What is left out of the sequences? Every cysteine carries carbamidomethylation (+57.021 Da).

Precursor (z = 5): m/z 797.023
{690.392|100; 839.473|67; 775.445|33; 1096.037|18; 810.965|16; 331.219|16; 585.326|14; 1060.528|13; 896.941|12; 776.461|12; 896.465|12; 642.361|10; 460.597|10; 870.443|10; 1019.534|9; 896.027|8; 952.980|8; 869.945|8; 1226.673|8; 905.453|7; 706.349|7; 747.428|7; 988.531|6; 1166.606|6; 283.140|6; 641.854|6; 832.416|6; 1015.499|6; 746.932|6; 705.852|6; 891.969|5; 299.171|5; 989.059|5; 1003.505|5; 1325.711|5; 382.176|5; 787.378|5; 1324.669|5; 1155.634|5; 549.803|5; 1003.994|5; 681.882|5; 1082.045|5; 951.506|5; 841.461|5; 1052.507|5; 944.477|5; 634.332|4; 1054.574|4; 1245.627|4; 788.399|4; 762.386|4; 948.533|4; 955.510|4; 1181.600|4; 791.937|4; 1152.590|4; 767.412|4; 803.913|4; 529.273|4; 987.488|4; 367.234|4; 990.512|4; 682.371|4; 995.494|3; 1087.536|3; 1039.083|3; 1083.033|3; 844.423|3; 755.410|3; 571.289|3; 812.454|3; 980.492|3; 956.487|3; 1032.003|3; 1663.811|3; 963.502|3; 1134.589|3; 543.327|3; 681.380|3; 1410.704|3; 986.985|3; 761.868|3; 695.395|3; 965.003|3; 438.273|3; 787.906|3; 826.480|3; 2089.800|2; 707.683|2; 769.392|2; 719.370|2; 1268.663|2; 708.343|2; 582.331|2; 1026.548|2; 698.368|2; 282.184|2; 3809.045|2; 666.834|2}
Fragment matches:
ion	m/z
int PLA	282.184
int GGAI	299.171
y2	331.219
b3	382.176
y14³⁺	460.597
y11²⁺	549.803
y12²⁺	585.326
y13²⁺	641.854
y14-H2O²⁺	681.380
y14-NH3²⁺	681.882
y14²⁺	690.392
y15²⁺	746.932
y15²⁺ M+1	747.428
y16²⁺	775.445
y17²⁺	810.965
b15²⁺	832.416
y18²⁺	839.473
y19²⁺	896.027
b9	944.477
b17²⁺	952.980
b18²⁺	1003.505
b10	1015.499
b19²⁺	1032.003
y23²⁺	1039.083
b20²⁺	1060.528
b21-NH3²⁺	1087.536
b21²⁺	1096.037
b22²⁺	1152.590
b15	1663.811
Peptide call: AFYPGTVHAAPHDWLQLTGGAIGAGLPLATGAAIAAPDRR
Estimated confidence: 90%
Could also be: n/a
Molecular formula: C181H278N52O50
Share of listed intensity explained: 55%
Backbone bonds with an ion: 18 of 39
Protein match: Thiamine pyrophosphate(TPP)-requiring enzyme (Rmet_3896, Q1LGG2)
Residues the ladder does not order: A1-Y3, P4-A9, P11-L15, Q16-L17, T30-D38

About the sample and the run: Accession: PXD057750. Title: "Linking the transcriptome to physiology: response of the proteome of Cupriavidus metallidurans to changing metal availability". Sample species: Cupriavidus metallidurans CH34. Sample details: medium: Tris-buffered mineral salt medium with sodium gluconate. Digestion was done with trypsin. Run on Orbitrap Exploris 480, fragmented with HCD.